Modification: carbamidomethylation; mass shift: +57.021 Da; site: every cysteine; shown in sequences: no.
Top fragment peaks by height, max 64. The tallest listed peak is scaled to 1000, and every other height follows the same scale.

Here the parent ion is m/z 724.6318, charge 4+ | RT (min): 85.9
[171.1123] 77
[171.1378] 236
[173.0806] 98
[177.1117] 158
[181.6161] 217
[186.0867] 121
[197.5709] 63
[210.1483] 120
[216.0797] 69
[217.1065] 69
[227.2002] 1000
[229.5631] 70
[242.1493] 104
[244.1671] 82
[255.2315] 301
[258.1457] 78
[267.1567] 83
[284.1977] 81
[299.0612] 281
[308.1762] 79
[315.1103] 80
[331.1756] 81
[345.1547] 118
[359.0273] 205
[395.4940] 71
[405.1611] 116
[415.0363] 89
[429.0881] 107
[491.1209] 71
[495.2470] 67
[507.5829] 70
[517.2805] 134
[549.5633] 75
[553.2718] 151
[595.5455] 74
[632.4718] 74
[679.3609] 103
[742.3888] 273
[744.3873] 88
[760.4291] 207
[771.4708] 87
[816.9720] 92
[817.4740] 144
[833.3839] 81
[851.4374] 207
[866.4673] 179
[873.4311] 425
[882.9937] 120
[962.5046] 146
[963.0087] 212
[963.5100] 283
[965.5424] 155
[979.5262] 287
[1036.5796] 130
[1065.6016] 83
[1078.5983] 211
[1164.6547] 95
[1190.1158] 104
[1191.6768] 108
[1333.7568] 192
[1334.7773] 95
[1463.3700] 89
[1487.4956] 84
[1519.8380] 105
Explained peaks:
* 553.2718 = y(4)
* 851.4374 = y(7)
* 979.5262 = y(8)
* 1078.5983 = y(9)
* 1191.6768 = y(10)
* 1333.7568 = y(12)
* 1519.8380 = y(14)
* 760.4291 = y(14)++
* 816.9720 = y(15)++
* 962.5046 = y(17)++
* 1190.1158 = y(22)++
* 517.2805 = b(5)
* 742.3888 = b(8)
* 873.4311 = b(9)
* 242.1493 = int VAA
* 258.1457 = int SVA
* 284.1977 = int ALV
* 405.1611 = int CML
* 817.4740 = y(15)++ M+1
* 963.0087 = y(17)++ M+1
* 963.5100 = y(17)++ M+2
Sequence: SGKLMPAGMVCMLSVAALVKNLATYNR (strong)
Formula: C125H215N35O35S4
Theoretical neutral mass: 2894.5003 Da
Matched intensity: 39%
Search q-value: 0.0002
Order taken from the database: S1-M5, P6-G8, C11-M12, S14-V15, N21-A23, T24-R27

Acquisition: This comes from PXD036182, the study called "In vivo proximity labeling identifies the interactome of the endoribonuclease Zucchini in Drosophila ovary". The sample was sourced from Drosophila melanogaster. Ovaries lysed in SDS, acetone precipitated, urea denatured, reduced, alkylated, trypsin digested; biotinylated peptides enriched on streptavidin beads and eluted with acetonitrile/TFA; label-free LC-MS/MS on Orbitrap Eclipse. Enzyme: trypsin. These are HCD spectra acquired on Orbitrap Eclipse.